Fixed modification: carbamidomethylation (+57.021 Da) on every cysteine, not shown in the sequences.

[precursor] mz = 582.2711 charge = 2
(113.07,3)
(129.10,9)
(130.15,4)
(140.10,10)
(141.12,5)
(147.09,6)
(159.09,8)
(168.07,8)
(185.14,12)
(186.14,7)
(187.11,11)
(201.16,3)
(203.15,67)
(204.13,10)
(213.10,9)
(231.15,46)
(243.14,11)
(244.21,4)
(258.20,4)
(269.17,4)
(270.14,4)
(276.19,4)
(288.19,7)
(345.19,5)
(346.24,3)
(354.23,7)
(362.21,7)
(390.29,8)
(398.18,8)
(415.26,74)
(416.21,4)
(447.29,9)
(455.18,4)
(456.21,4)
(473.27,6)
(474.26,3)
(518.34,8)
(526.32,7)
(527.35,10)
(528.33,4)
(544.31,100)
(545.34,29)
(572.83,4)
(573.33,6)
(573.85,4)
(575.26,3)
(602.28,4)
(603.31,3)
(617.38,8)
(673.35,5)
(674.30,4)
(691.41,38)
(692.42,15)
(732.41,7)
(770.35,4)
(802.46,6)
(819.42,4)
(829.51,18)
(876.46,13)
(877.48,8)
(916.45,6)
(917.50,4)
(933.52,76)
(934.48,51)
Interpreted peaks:
147.09 y1
276.19 y2
390.29 y3
447.29 y4
544.31 y5
691.41 y6
819.42 y7
876.46 y8
933.52 y9
231.15 b2
288.19 b3
345.19 b4
473.27 b5
129.10 y1-H2O
258.20 y2-H2O
526.32 y5-H2O
527.35 y5-NH3
673.35 y6-H2O
802.46 y7-NH3
916.45 y9-NH3
213.10 b2-H2O
455.18 b5-H2O
602.28 b6-H2O
203.15 a2
573.33 p-H2O^2+
528.33 y5-NH3 iso1
545.34 y5 iso1
692.42 y6 iso1
877.48 y8 iso1
917.50 y9-NH3 iso1
934.48 y9 iso1
Potential peptides:
#1 TEGGQFPGNEK [confident]
Modified residues: none
Elemental formula: C49H74N14O19
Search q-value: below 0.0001
From protein: 3-dehydroquinate dehydratase (aroD, A9A234)
Organism: Nitrosopumilus maritimus
Neutral mass: 1162.528 Da

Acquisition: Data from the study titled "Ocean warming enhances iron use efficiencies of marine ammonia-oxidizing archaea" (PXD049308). Organism(s): Nitrosopumilus maritimus SCM1. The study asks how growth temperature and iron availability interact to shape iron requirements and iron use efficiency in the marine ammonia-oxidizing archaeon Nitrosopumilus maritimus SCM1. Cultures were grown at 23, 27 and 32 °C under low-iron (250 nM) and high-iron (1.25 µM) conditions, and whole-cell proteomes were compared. The sample: strain: SCM1; material: whole cells; medium: trace metal clean medium with 1 mM ammonia. The digest was prepared with trypsin. The instrument used was Orbitrap Fusion. Fragment tolerance: 0.5 m/z.